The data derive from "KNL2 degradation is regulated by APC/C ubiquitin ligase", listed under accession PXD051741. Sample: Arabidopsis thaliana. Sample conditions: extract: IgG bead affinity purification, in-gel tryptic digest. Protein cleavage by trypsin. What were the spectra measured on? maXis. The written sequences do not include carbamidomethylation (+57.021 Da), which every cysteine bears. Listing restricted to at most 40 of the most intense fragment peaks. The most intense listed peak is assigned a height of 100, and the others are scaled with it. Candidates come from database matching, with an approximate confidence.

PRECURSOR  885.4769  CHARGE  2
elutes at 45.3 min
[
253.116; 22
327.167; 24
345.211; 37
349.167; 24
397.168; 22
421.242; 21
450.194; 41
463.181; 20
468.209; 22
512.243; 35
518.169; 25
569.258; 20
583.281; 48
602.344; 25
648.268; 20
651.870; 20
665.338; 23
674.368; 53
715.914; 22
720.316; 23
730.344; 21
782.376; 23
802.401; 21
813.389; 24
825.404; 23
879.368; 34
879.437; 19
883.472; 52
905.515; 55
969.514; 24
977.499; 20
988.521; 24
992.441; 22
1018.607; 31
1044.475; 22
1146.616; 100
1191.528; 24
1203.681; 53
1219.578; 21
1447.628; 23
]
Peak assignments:
y2 253.116
y4 397.168
y5 468.209
b9 905.515
b10 1018.607
b12 1203.681
b12++ 602.344
b13++ 651.870
b15++ 715.914
y5-H2O 450.194
Proposed peptide: GVVLTHANLIANVAGSSF (confidence 0.80); alternatively another sequence or form (confidence 0.20)
Observed mass: 1768.939 Da